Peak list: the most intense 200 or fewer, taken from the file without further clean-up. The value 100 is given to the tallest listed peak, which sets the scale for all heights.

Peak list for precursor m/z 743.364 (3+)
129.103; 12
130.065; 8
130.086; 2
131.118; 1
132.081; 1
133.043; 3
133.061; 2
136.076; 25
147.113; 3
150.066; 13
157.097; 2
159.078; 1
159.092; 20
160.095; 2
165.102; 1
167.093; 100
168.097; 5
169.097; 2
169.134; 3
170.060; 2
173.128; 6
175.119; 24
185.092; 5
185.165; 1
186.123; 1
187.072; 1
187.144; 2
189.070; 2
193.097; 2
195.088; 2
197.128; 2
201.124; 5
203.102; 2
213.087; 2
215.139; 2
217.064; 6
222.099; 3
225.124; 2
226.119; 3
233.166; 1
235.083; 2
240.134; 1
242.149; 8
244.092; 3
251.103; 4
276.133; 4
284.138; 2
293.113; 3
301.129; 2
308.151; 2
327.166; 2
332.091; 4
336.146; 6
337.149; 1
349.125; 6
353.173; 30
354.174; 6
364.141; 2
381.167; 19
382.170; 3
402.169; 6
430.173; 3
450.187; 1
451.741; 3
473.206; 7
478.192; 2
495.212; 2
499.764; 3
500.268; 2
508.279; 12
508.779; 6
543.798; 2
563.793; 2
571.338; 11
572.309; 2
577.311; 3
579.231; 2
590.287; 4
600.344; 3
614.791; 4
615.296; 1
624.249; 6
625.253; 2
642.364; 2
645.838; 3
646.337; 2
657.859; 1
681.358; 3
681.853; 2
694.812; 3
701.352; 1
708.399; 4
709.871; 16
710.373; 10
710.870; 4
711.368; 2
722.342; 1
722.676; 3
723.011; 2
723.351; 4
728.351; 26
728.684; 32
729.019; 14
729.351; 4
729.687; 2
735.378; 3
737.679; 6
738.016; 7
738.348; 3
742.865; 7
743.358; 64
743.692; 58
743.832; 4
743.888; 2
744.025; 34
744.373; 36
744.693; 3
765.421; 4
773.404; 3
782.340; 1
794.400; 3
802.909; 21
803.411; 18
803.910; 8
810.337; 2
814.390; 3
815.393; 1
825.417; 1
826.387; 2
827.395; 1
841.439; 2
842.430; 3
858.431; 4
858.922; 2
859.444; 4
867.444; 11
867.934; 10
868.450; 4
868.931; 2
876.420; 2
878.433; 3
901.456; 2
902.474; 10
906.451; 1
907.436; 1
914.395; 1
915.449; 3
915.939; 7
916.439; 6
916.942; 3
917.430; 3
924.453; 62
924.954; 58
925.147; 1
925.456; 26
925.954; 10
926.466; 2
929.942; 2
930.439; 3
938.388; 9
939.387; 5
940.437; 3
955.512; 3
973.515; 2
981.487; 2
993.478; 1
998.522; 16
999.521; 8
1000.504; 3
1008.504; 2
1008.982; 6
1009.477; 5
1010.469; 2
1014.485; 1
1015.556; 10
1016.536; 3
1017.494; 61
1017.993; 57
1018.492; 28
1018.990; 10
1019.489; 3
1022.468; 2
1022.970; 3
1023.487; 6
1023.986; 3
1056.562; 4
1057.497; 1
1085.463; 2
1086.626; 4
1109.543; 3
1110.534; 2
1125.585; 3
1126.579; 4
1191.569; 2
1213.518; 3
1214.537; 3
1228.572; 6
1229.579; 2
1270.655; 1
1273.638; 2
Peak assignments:
159.09: immonium W
160.10: immonium W+i
167.09: a1
168.10: a1+i
173.13: SL-28 internal
175.12: y1
201.12: SL internal
226.12: QP internal
244.09: NE internal
276.13: FQ internal
301.13: WN internal
353.17: a2
354.17: a2+i
381.17: b2
382.17: b2+i
430.17: WNE internal
478.19: b3-17
495.21: b3
499.76: y8-17^2
500.27: y8-17^2+i
508.28: y8^2
508.78: y8^2+i
563.79: y9-17^2
572.31: y9^2
624.25: b4
625.25: b4+i
642.36: y5-17
645.84: y10^2
646.34: y10^2+i
681.36: y11^2
701.35: y12-17^2
709.87: y12^2
710.37: y12^2+i
710.87: y12^2+2i
711.37: y12^2+3i
737.68: precursor-17^3
738.02: precursor-17^3+i
738.35: precursor-17^3+2i
743.36: precursor^3
743.69: precursor^3+i
744.03: precursor^3+2i
773.40: y6-17
782.34: a5
794.40: y13-17^2
802.91: y13^2
803.41: y13^2+i
803.91: y13^2+2i
810.34: b5
858.43: y14-18^2
858.92: y14-17^2
867.44: y14^2
901.46: y7-17
915.45: y15-18^2
915.94: y15-17^2
916.44: y15-17^2+i
916.94: y15-17^2+2i
924.45: y15^2
924.95: y15^2+i
925.46: y15^2+2i
925.95: y15^2+3i
938.39: b7
939.39: b7+i
940.44: b15-18^2
998.52: y8-17
999.52: y8-17+i
1008.50: y16-18^2
1008.98: y16-17^2
1009.48: y16-17^2+i
1015.56: y8
1017.49: y16^2
1017.99: y16^2+i
1018.49: y16^2+2i
1018.99: y16^2+3i
1085.46: b8
1125.59: y9-18
1126.58: y9-17
1213.52: b9
1273.64: y10-17
Proposed peptides:
#1 H[+57.0215]WNEWGAFQPQMQSLRR: 70%
#2 [+57.0215]-HWNEWGAFQPQMQSLRR: 15%
The fragments leave the site open.
Precursor neutral mass: 2227.070 Da

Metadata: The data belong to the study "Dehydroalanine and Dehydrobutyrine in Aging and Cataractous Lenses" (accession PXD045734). The specimen is from Homo sapiens. Experimental condition: material: lens fiber cells; extract: urea-insoluble fraction; lens region: outer nucleus. Cleaved with trypsin. For these measurements the instrument was Q Exactive and fragmentation was done by HCD.